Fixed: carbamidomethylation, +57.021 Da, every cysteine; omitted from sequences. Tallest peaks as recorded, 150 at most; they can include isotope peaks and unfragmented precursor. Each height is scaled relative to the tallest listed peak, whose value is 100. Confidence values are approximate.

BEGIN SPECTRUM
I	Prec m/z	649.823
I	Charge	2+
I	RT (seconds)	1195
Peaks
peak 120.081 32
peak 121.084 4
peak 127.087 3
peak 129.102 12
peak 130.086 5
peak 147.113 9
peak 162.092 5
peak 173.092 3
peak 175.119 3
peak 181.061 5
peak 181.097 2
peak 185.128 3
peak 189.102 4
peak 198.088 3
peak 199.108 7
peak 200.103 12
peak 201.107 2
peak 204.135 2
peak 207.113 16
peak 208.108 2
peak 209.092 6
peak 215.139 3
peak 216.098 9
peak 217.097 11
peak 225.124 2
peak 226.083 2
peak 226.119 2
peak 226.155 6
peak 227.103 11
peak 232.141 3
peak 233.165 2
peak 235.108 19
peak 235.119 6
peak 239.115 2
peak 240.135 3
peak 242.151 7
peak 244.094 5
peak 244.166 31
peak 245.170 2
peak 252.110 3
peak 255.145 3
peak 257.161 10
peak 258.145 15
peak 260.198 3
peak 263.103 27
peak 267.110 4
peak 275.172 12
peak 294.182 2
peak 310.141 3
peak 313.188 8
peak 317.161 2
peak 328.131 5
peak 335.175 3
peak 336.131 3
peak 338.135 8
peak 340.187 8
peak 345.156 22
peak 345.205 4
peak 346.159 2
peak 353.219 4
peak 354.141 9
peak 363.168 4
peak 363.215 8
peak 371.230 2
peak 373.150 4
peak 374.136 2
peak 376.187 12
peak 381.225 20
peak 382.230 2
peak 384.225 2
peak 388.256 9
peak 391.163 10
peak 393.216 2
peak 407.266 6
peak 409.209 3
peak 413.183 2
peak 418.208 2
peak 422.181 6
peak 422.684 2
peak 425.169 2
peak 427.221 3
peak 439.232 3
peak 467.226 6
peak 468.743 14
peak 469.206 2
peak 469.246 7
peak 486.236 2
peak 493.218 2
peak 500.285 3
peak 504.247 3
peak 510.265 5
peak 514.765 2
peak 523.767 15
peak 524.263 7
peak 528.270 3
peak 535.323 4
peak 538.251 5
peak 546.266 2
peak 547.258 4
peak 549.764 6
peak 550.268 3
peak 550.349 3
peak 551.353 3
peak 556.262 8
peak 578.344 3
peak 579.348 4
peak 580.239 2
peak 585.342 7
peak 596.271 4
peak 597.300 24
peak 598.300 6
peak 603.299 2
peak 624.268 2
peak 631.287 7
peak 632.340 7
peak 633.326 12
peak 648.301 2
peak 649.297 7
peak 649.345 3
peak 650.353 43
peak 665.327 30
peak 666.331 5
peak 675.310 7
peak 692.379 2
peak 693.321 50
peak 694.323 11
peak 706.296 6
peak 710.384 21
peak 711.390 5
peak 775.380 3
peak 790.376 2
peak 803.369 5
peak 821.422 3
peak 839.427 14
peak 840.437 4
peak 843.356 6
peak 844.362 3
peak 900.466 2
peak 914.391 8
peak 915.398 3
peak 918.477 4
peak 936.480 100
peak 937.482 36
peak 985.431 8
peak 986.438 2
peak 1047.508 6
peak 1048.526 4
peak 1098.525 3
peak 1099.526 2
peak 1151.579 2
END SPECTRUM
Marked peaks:
m/z 936.480: y8
m/z 693.321: PELSEH internal
m/z 937.482: y8 13C
m/z 120.081: immonium F
m/z 244.166: y2
m/z 597.300: y5
m/z 345.156: b3-H2O
m/z 710.384: y6
m/z 381.225: y3
m/z 235.108: b2
m/z 207.113: a2
m/z 523.767: y9-H2O++
m/z 468.743: y8++
m/z 839.427: y7
m/z 129.102: y1-H2O
m/z 227.103: PE internal
m/z 694.323: PELSEH internal 13C
m/z 217.097: b2-H2O
m/z 147.113: y1
m/z 354.141: SEH internal
m/z 216.098: SQ internal
m/z 340.187: PEL internal
m/z 556.262: PELSE internal
m/z 363.215: y3-H2O
m/z 469.246: y8++ 13C
m/z 199.108: PE-CO internal
m/z 209.092: PE-H2O internal
m/z 598.300: y5 13C
m/z 1047.508: y9-NH3
m/z 235.119: HP internal
m/z 226.155: y2-H2O
m/z 467.226: LSEH internal
m/z 510.265: y4
m/z 711.390: y6 13C
m/z 130.086: y1-NH3
m/z 918.477: y8-H2O
m/z 840.437: y7 13C
m/z 363.168: b3
m/z 121.084: immonium F 13C
m/z 267.110: EH internal
m/z 427.221: PELS internal
m/z 336.131: SEH-H2O internal
m/z 198.088: SQ-H2O internal
m/z 335.175: a3
m/z 821.422: y7-H2O
m/z 346.159: b3-H2O 13C
m/z 239.115: EH-CO internal
m/z 245.170: y2 13C
m/z 382.230: y3 13C
m/z 692.379: y6-H2O
m/z 226.119: QP internal
m/z 1151.579: y10
Proposed sequence: FSQPELSEHPK (confidence 0.99)
Modifications: none
Share of listed intensity explained: 55%
Protein's organism: Homo sapiens

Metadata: Sample organism: Homo sapiens. The sample: clinical group: histologically normal; time: adult; material: monocytes; extract: basic reversed-phase peptide fractionation; method: basic reversed-phase fractionation, LTQ Orbitrap Elite; fraction: 23. The enzyme used for digestion was trypsin. Fragment ions were generated by HCD.